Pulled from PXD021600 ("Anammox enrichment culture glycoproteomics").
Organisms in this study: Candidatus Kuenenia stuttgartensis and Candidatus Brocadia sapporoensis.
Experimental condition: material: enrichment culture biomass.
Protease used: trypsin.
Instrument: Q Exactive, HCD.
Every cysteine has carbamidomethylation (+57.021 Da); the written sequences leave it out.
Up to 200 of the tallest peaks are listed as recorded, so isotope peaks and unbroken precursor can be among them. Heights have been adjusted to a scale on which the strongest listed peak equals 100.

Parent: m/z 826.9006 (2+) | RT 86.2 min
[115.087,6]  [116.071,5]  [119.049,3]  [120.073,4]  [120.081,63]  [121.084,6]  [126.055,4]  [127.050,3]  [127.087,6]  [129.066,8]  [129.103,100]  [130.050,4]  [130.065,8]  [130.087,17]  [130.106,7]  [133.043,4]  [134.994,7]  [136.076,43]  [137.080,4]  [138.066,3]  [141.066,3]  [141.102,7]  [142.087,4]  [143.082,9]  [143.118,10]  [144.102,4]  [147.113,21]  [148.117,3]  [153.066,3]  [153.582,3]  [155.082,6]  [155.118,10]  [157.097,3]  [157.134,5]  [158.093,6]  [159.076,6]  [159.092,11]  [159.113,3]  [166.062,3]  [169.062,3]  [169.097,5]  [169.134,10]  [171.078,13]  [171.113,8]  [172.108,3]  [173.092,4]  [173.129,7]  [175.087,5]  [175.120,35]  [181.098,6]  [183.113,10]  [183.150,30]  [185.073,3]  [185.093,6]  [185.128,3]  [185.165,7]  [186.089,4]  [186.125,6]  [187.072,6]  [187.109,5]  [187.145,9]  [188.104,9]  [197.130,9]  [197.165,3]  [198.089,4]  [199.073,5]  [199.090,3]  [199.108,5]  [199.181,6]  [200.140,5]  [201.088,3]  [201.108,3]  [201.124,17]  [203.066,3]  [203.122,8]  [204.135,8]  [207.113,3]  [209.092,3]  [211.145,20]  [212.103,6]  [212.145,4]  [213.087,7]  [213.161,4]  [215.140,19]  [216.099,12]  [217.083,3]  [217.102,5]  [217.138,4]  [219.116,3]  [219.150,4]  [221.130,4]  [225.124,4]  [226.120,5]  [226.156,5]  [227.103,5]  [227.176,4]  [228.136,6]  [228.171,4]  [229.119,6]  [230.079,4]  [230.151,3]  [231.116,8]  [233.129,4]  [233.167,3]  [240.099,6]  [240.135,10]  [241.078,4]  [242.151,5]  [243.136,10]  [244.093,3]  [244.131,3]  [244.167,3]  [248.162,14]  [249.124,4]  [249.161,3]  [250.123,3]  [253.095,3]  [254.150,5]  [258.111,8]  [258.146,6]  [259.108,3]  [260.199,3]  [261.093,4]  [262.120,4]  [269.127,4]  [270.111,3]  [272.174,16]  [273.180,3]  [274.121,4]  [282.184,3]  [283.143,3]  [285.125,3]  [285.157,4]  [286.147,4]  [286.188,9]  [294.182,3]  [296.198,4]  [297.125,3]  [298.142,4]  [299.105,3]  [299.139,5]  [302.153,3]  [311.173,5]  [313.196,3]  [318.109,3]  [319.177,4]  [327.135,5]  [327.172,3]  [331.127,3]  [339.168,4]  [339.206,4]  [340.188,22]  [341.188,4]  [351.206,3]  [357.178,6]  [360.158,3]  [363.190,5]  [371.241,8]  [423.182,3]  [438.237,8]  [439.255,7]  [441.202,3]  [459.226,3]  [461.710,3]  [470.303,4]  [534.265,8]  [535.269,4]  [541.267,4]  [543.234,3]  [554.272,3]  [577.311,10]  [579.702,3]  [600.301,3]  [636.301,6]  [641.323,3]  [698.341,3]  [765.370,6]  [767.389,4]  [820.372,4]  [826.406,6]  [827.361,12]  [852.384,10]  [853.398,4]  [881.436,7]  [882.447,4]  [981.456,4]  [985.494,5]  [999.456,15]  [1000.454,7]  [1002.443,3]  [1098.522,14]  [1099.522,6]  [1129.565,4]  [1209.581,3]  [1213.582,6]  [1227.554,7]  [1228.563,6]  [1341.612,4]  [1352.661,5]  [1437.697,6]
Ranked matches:
1) NTPLEVFSECIDTK - near certain, 99%
PTMs: only the fixed ones
Mass error: +6.2 ppm
Intensity explained: 28%
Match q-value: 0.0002
Residues whose order the peaks leave open: N1-T2, P3-L4, S8-E9, C10-I11
Assigned peaks: 120.081 is imm. F | 121.084 is imm. F M+1 | 129.103 is y1-18 | 130.087 is y1-17 | 133.043 is imm. C(cam) | 147.113 is y1 | 148.117 is y1 M+1 | 188.104 is a2 | 198.089 is b2-18 | 199.073 is b2-17 | 216.099 is b2 | 230.151 is y2-18 | 248.162 is y2 | 285.157 is a3 | 340.188 is internal PLE | 363.190 is y3 | 439.255 is internal PLEV | 636.301 is y5 | 852.384 is y7 | 981.456 is y8-18 | 999.456 is y8 | 1000.454 is y8 M+1 | 1098.522 is y9 | 1099.522 is y9 M+1 | 1227.554 is y10 | 1228.563 is y10 M+1 | 1437.697 is y12